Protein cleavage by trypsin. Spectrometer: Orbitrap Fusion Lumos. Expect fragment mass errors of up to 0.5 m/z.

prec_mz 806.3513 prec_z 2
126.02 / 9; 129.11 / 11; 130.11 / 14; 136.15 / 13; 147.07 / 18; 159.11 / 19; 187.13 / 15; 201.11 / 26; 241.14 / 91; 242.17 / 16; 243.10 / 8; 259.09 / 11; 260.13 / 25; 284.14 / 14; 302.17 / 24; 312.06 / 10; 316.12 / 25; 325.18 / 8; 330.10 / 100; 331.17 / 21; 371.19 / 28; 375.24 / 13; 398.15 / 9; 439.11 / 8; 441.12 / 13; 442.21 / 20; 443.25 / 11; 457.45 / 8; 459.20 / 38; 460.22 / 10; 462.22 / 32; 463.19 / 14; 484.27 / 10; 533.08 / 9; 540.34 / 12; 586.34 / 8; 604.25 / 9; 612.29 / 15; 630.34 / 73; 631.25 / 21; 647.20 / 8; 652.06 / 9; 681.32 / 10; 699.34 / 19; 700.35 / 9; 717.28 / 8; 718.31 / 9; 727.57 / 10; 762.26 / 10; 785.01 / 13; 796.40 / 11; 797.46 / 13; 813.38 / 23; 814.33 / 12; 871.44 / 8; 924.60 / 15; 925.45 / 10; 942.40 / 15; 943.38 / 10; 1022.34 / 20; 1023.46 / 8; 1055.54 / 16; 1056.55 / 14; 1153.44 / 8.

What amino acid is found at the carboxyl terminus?
Lysine [K].

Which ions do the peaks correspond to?
147.07 is y1 | 260.13 is y2 | 375.24 is y3 | 462.22 is y4 | 630.34 is y6 | 1153.44 is y10 | 259.09 is b2 | 330.10 is b3 | 459.20 is b4 | 129.11 is y1-H2O | 612.29 is y6-H2O | 699.34 is y7-H3PO4 | 813.38 is y8-H3PO4 | 942.40 is y9-H3PO4 | 1055.54 is y10-H3PO4 | 241.14 is b2-H2O | 312.06 is b3-H2O | 441.12 is b4-H2O | 302.17 is a3 | 460.22 is b4+i | 631.25 is y6+i | 700.35 is y7-H3PO4+i | 814.33 is y8-H3PO4+i | 943.38 is y9-H3PO4+i

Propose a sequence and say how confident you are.
[+42.0106]-TDAEIENS[+79.9663]PASDLK (confident)

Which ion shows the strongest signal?
m/z 330.10 is due to b3, that is, the first 3 residues (TDA), charge 1+.

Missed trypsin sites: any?
None were missed.